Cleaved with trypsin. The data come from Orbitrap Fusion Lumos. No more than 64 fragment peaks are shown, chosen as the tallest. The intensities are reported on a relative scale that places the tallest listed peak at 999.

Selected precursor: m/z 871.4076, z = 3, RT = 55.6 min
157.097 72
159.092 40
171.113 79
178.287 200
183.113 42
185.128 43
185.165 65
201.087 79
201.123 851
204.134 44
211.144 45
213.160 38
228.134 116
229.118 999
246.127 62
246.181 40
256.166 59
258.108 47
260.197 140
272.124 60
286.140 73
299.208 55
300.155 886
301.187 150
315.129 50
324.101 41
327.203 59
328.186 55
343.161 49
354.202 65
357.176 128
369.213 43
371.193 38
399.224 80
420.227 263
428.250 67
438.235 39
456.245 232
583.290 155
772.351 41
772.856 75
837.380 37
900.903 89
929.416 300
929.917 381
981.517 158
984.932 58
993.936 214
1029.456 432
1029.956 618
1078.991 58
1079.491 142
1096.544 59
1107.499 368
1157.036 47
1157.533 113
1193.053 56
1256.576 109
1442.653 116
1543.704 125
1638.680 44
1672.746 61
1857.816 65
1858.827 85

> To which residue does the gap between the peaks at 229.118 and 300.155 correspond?
The residue mass of alanine (A) is 71.037, which matches the gap of 71.037.

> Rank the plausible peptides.
DLAVGVAEGGAETWC(cam)DRELYC(cam)LK [0.99]

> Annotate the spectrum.
260.197 y2 +LK | 420.227 y3 +C(cam) | 583.290 y4 +Y | 981.517 y7 +REL | 1096.544 y8 +D | 1256.576 y9 +C(cam) | 1442.653 y10 +W | 1543.704 y11 +T | 772.351 y11^2 | 1672.746 y12 +E | 900.903 y14^2 +GA | 1857.816 y15 +G | 929.416 y15^2 | 993.936 y16^2 +E | 1029.456 y17^2 +A | 1078.991 y18^2 +V | 1107.499 y19^2 +G | 1157.036 y20^2 +V | 229.118 b2 +DL | 300.155 b3 +A | 399.224 b4 +V | 456.245 b5 +G | 984.932 y16-H2O^2 | 438.235 b5-H2O | 201.123 a2 | 428.250 a5 | 157.097 VG internal | 171.113 AV internal | 185.128 LA internal | 201.087 AE internal | 228.134 AVG internal | 256.166 VGV internal | 258.108 AEG internal | 315.129 AEGG internal | 324.101 YC(cam) internal | 327.203 AVGV internal | 357.176 GVAE internal | 159.092 imm. W | 772.856 y11^2 M+1 | 929.917 y15^2 M+1 | 1029.956 y17^2 M+1 | 1079.491 y18^2 M+1 | 1157.533 y20^2 M+1 | 1858.827 y15 M+1

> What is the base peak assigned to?
The m/z 229.118 peak is b2, meaning the first 2 residues (DL), charge 1+.